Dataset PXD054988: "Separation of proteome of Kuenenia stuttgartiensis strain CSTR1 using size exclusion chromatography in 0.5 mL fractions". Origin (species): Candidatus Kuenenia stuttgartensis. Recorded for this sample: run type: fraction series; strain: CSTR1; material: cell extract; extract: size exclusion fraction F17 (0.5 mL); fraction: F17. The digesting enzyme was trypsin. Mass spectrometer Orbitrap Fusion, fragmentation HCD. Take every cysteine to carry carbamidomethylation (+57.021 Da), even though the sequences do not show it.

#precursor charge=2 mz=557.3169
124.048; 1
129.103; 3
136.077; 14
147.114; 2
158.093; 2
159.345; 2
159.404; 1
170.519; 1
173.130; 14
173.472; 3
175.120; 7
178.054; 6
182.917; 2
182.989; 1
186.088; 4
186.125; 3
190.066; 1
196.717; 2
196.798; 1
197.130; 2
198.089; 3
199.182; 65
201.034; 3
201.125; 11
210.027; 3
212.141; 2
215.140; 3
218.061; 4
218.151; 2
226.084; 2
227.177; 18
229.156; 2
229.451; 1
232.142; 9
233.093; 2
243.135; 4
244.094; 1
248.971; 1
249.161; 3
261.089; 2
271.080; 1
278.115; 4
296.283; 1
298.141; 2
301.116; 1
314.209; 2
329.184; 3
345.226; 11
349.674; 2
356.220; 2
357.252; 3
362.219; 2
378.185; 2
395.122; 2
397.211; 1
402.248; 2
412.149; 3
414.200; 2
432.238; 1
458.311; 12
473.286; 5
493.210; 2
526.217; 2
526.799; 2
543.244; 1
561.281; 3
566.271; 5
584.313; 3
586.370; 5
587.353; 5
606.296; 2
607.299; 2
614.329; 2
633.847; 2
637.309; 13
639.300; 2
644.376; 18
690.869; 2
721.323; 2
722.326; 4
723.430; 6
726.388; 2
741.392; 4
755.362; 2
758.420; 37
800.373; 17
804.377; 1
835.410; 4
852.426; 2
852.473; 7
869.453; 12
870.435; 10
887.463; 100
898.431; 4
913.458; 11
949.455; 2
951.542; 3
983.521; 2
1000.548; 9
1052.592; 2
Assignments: 175.12 y1 +R; 232.14 y2 +G; 345.23 y3 +I; 458.31 y4 +I; 587.35 y5 +E; 644.38 y6 +G; 758.42 y7 +N; 887.46 y8 +E; 1000.55 y9 +I; 227.18 b2 +LI; 356.22 b3 +E; 158.09 y1-NH3; 741.39 y7-NH3; 869.45 y8-H2O; 870.44 y8-NH3; 983.52 y9-NH3; 639.30 b6-NH3; 199.18 a2; 215.14 int(IE-CO); 226.08 int(EN-H2O); 243.14 int(IE); 244.09 int(EN); 301.12 int(ENG); 414.20 int(IENG)
Top hit: LIENGEIIGR
Confidence in the match: 0.99
Not ruled out: none
Molecular formula: C48H84N14O16
Bond coverage: 9 of 9
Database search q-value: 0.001
Observed mass: 1112.619 Da
Specificity: one end was not made by the enzyme
Order taken from the database: none